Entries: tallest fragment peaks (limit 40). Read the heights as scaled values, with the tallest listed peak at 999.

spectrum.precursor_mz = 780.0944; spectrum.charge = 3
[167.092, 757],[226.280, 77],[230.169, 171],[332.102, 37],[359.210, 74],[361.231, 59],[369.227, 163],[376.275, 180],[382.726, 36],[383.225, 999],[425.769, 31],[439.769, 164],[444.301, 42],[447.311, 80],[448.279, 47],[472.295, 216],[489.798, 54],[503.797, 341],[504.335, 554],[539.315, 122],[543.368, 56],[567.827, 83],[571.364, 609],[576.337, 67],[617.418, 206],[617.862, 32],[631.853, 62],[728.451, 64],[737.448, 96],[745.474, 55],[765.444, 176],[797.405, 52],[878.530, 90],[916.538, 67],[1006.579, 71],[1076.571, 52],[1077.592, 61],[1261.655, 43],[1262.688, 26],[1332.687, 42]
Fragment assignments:
y1	376.275
y2	447.311
y3	504.335
y4	617.418
y5	745.474
y7	916.538
y8	1076.571
y10	1261.655
y11	1332.687
b1	359.210
b2	472.295
b3	571.364
b4	765.444
b4++	383.225
b5	878.530
b5++	439.769
b6	1006.579
b6++	503.797
b7++	539.315
b8++	567.827
b9	1262.688
b9++	631.853
b12++	797.405
y5-NH3	728.451
a2	444.301
a3	543.368
a4	737.448
int C[+57.0215]GN	332.102
cleaved tag	230.169
Candidates, best first:
#1 [+229.1629]-EIVH[+57.0215]IQAGQC[+57.0215]GNQIGAK[+229.1629]	45%
#2 [+229.1629]-EIVH[+57.0215]LQAGQC[+57.0215]GNQIGAK[+229.1629]	45%
These differ only by I and L, which have the same mass.

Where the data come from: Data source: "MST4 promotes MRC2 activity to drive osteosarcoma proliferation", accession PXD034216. This sample is of Homo sapiens origin. Sample details: strain: SaOS-2; material: osteosarcoma cells; tmt mix: MST4 overexpression and empty vector control, three replicates each. enzyme=trypsin. Instrument = Orbitrap Fusion; fragmentation = HCD.